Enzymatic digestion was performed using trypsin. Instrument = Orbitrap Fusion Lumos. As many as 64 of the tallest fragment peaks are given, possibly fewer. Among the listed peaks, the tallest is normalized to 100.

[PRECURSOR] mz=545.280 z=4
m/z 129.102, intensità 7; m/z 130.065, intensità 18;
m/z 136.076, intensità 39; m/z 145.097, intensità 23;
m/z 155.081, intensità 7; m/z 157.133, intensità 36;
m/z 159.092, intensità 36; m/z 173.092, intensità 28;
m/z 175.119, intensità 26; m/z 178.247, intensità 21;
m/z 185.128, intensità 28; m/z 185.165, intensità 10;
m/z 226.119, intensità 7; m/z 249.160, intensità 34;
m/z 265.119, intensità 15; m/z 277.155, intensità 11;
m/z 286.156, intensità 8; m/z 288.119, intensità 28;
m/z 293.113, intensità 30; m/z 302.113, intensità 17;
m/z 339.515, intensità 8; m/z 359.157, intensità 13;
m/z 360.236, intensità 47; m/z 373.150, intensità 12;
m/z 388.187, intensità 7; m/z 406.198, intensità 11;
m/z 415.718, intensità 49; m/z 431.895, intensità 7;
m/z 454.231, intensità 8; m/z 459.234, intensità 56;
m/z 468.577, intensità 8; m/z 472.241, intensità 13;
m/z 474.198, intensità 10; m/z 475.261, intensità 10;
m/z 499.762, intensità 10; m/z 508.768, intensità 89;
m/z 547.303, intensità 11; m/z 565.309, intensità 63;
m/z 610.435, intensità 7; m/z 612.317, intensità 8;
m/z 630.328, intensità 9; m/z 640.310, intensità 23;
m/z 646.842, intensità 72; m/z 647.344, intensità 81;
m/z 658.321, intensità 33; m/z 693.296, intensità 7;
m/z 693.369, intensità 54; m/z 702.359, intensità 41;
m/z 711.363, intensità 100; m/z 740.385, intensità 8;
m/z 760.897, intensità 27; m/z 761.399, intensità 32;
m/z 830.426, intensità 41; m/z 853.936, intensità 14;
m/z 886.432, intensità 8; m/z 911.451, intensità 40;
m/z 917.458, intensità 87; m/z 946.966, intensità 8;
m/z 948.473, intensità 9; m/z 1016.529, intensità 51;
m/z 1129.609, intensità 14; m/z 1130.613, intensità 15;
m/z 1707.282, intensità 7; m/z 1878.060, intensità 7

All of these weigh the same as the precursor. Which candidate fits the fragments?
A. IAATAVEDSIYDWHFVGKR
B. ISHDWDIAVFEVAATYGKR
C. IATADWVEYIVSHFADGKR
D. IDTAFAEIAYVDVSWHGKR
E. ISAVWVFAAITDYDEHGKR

Selected: C, IATADWVEYIVSHFADGKR. The matched b and y ions number 4 for A, 2 for B, 24 for C, 2 for D and 3 for E.

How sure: 0.99
Fragment annotation:
imm Y 136.08
int AT-CO 145.10
int AT-H2O 155.08
a_2 157.13
y_4 3+ 159.09
int AT 173.09
y_1 175.12
b_2 185.13
int YI-CO 249.16
int EY-CO 265.12
int YI 277.16
int WV 286.16
int TAD 288.12
int EY 293.11
int DW 302.11
y_9 3+ 339.52
int ATAD 359.16
y_3 360.24
int ADW 373.15
int EYI-H2O 388.19
int EYI 406.20
y_7 2+ 415.72
b_5-H2O 454.23
y_8 2+ 459.23
b_5 472.24
int TADW 474.20
y_4 475.26
y_9-H2O 2+ 499.76
y_9 2+ 508.77
y_10 2+ 565.31
a_6 630.33
b_6-H2O 640.31
y_11 2+ 646.84
y_11 2+ M+1 647.34
b_6 658.32
y_6 693.37
y_12-H2O 2+ 702.36
y_12 2+ 711.36
y_13 2+ 760.90
y_13 2+ M+1 761.40
y_7 830.43
y_14 2+ 853.94
b_8 886.43
y_15 2+ 911.45
y_8 917.46
y_16 2+ 946.97
y_9 1016.53
y_10 1129.61
y_10 M+1 1130.61